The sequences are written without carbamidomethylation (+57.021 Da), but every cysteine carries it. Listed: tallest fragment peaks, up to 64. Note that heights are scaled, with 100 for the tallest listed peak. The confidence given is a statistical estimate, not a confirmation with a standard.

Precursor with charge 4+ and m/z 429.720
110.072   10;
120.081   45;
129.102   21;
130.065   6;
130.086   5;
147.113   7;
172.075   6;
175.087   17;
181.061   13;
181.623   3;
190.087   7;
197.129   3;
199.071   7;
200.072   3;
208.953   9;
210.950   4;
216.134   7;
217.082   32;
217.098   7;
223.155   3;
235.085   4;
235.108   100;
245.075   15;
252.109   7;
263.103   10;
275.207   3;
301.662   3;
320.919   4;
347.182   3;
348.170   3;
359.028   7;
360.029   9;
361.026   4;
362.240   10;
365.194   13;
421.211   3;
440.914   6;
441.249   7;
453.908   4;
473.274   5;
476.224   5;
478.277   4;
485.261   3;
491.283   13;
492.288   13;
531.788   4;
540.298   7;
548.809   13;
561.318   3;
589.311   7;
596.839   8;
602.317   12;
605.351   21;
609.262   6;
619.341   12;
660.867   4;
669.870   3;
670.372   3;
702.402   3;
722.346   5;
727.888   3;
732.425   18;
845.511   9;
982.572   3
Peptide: DFDELNHILQESKK
Certainty: confident, 99%
Matched intensity: 71%
Bond coverage: 12 of 13
Protein: Uncharacterized protein C8orf34 (C8orf34, Q49A92)
Residues: 222-235
Species: Homo sapiens
Precursor neutral mass: 1714.851 Da
Residues the ladder does not order: D1-F2
Annotated peaks:
110.072   10 Imm-H;
120.081   45 Imm-F;
129.102   21 y1-18;
130.065   6 ?;
130.086   5 y1-17;
147.113   7 y1;
172.075   6 ?;
175.087   17 ?;
181.061   13 ?;
181.623   3 y3^2;
190.087   7 ?;
197.129   3 ?;
199.071   7 int. ES-18;
200.072   3 ?;
208.953   9 ?;
210.950   4 ?;
216.134   7 int. SK;
217.082   32 int. ES;
217.098   7 ?;
223.155   3 ?;
235.085   4 ?;
235.108   100 a2;
245.075   15 int. DE;
252.109   7 int. NH;
263.103   10 b2;
275.207   3 y2;
301.662   3 y5-17^2;
320.919   4 ?;
347.182   3 ?;
348.170   3 ?;
359.028   7 ?;
360.029   9 ?;
361.026   4 ?;
362.240   10 y3;
365.194   13 int. LNH;
421.211   3 ?;
440.914   6 ?;
441.249   7 ?;
453.908   4 ?;
473.274   5 y4-18;
476.224   5 ?;
478.277   4 int. LNHI;
485.261   3 y12^3;
491.283   13 y4;
492.288   13 ?;
531.788   4 ?;
540.298   7 y9-17^2;
548.809   13 y9^2;
561.318   3 ?;
589.311   7 ?;
596.839   8 y10-17^2;
602.317   12 y5-17;
605.351   21 y10^2;
609.262   6 ?;
619.341   12 y5;
660.867   4 y11-18^2;
669.870   3 y11^2;
670.372   3 y11^2 13C;
702.402   3 ?;
722.346   5 ?;
727.888   3 ?;
732.425   18 y6;
845.511   9 y7;
982.572   3 y8

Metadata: Derived from Homo sapiens. Protease: trypsin. The technique used to fragment the peptides was HCD.